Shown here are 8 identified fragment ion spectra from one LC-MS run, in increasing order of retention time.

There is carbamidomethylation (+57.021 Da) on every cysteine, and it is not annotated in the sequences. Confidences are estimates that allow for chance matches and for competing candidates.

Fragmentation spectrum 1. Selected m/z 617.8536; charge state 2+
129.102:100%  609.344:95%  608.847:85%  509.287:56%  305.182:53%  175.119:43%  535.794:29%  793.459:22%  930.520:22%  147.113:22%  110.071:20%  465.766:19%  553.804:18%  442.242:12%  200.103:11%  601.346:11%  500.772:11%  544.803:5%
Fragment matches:
- y1 +K, 147.11
- y3 +SA, 305.18
- y4 +H, 442.24
- b2 +QA, 200.10
- b7, 793.46
- b8 +H, 930.52
- b8++, 465.77
- b9++ +S, 509.29
- b10++ +A, 544.80
- y1-H2O, 129.10
- b9-NH3++, 500.77
- b10-H2O++, 535.79
- p-H2O++, 608.85
- p-NH3++, 609.34
- immonium H, 110.07
Candidates, best first:
1) QAVRQPLHSAK | firm, 99%
Modified residues: none; Calculated monoisotopic mass: 1233.6942 Da; Bond coverage: 5 of 10; Protein match: Poly(3-hydroxyalkanoate) polymerase 1 (phaA, Q88D25)

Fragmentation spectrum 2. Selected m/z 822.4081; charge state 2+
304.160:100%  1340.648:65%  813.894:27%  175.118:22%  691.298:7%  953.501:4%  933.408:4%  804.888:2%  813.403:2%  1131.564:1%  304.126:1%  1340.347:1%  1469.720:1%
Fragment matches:
- y1 +R, 175.12
- y2 +E, 304.16
- y6, 691.30
- y10, 1131.56
- b13, 1340.65
- p-H2O++, 813.40
- p-NH3++, 813.89
Candidates, best first:
1) ANGNRVVLEGNTDER | good, 90%
Modified residues: none; Calculated monoisotopic mass: 1642.8023 Da; Bond coverage: 4 of 14; Protein match: Peptidoglycan-associated lipoprotein (pal, P0A138)

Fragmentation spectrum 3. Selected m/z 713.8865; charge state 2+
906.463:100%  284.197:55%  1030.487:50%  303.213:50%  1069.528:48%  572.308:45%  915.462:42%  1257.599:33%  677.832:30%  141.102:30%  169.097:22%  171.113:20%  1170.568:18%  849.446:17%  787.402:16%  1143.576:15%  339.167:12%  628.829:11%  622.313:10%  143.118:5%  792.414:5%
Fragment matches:
- y2 +KR, 303.21
- y5 +PGD, 572.31
- y7 +SQ, 787.40
- y9 +GA, 915.46
- y10 +D, 1030.49
- y11 +L, 1143.58
- y12++ +L, 628.83
- b2 +GI, 171.11
- b3 +L, 284.20
- a2, 143.12
Candidates, best first:
1) GILLDGASQPGDKR | firm, 99%
Modified residues: none; Calculated monoisotopic mass: 1425.7576 Da; Bond coverage: 7 of 13; Protein match: 4-hydroxyphenylpyruvate dioxygenase (hpd, Q88HC7)
Probably co-isolated: APSTYGGGLSVSSSR, charge 2, m/z 713.35; its peaks: b2 169.10, y6 622.31, y8 792.41, y9 849.45, y10 906.46, y11 1069.53, y12 1170.57, y13 1257.60

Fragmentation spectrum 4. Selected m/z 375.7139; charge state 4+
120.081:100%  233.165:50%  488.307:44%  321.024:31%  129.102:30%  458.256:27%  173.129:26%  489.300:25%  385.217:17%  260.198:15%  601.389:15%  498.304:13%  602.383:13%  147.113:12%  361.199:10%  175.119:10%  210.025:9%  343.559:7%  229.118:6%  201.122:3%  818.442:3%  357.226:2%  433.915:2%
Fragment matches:
- y1 +R, 175.12
- y2 +W, 361.20
- y3 +K, 489.30
- y4 +I, 602.38
- y6 +SE, 818.44
- y7++ +P, 458.26
- y10+++ +RLD, 433.92
- b2 +SL, 201.12
- b3 +R, 357.23
- b7++, 385.22
- a2, 173.13
- internal LRLD, 498.30
Candidates, best first:
1) SLRLDPSEIKWR | firm, 99%
Modified residues: none; Calculated monoisotopic mass: 1498.8256 Da; Bond coverage: 9 of 11; Protein match: CheW domain protein (PP_4333, Q88EW9)

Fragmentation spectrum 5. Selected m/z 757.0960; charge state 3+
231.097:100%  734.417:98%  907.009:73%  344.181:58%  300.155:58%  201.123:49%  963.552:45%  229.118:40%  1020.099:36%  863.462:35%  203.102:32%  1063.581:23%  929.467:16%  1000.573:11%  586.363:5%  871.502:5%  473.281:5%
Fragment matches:
- y4, 473.28
- y5 +L, 586.36
- y9, 1000.57
- y15++, 871.50
- y16++ +A, 907.01
- y17++ +I, 963.55
- y18++ +L, 1020.10
- b2 +TE, 231.10
- b3 +L, 344.18
- a2, 203.10
Candidates, best first:
1) TELIAENEKLKTEALLLQGR | good, 90%
Modified residues: none; Calculated monoisotopic mass: 2268.2689 Da; Bond coverage: 7 of 19; Protein match: Cell shape-determining protein MreC (mreC, Q88PB6)
Probably co-isolated: DIAVSSGSACTSASLEPSYVLR, charge 3, m/z 757.37; its peaks: b2 229.12, b3 300.16, y6 734.42, y7 863.46, y9 1063.58

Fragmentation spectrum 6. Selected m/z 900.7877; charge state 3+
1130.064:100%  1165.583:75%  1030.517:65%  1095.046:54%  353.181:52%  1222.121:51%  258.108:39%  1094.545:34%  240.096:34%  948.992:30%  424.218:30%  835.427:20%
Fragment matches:
- y14++, 835.43
- y16++ +NL, 948.99
- y17++ +Y, 1030.52
- y18++ +Q, 1094.55
- y19++ +A, 1130.06
- y20++ +A, 1165.58
- y21++ +L, 1222.12
- b2 +EQ, 258.11
- b2-H2O, 240.10
- b3-H2O, 353.18
- b4-H2O, 424.22
- y18++ M+1, 1095.05
Candidates, best first:
1) EQLAAQYNLGNREPNVQIWSVDR | good, 90%
Modified residues: none; Calculated monoisotopic mass: 2699.3416 Da; Bond coverage: 7 of 22; Protein match: Type IV piliation protein (ycgB, Q88QU1)

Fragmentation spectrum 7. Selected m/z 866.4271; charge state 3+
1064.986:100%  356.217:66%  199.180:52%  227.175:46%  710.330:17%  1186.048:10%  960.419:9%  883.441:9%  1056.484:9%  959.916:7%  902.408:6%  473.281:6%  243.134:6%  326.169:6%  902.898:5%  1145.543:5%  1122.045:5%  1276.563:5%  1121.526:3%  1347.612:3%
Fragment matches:
- y4, 473.28
- y8, 883.44
- y10 +FD, 1145.54
- y11 +M, 1276.56
- y12 +A, 1347.61
- y16++, 902.41
- y17++ +D, 959.92
- y19++ +PL, 1064.99
- y20++ +L, 1121.53
- y21++ +E, 1186.05
- b2 +II, 227.18
- b3 +E, 356.22
- y19-NH3++, 1056.48
- a2, 199.18
- internal IE, 243.13
- internal PLD, 326.17
- y17++ M+1, 960.42
Candidates, best first:
1) IIELPLDAQEQAMFDHSADQVAR | good, 90%
Modified residues: none; Calculated monoisotopic mass: 2596.2592 Da; Bond coverage: 10 of 22; Protein match: Probable malate dehydrogenase (mdh, Q88Q44)

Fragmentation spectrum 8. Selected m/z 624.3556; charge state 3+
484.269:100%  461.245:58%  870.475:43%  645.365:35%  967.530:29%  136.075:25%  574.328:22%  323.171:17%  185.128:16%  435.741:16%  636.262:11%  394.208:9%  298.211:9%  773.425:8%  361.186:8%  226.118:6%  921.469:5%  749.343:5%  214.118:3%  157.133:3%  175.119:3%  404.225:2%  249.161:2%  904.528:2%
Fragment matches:
- y1 +R, 175.12
- y4 +GAT, 404.23
- y5 +G, 461.25
- y6 +I, 574.33
- y7 +A, 645.37
- y8 +Q, 773.43
- y9 +P, 870.48
- y9++, 435.74
- y10 +P, 967.53
- y10++, 484.27
- b2 +IA, 185.13
- b3 +L, 298.21
- b8, 904.53
- a2, 157.13
- internal VN, 214.12
- internal PQ, 226.12
- internal PPQ, 323.17
- internal NVF, 361.19
- internal VFF, 394.21
Candidates, best first:
1) IALVNVFFPPQAIGGATR | firm, 99%
Modified residues: none; Calculated monoisotopic mass: 1870.0465 Da; Bond coverage: 10 of 17; Protein match: Glycosyl transferase (PP_1786, Q88LZ0)

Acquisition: The sample was obtained from Pseudomonas putida KT2440. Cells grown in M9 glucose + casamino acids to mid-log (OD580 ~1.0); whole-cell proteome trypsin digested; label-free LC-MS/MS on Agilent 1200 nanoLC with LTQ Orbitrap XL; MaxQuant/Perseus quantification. Recorded for this sample: strain: PaW85 (KT2440 isogenic); material: whole cells; genotype: truA deletion; medium: M9 glucose + casamino acids; time: mid-log phase. Enzyme: trypsin. Tandem mass spectra were obtained on LTQ Orbitrap XL.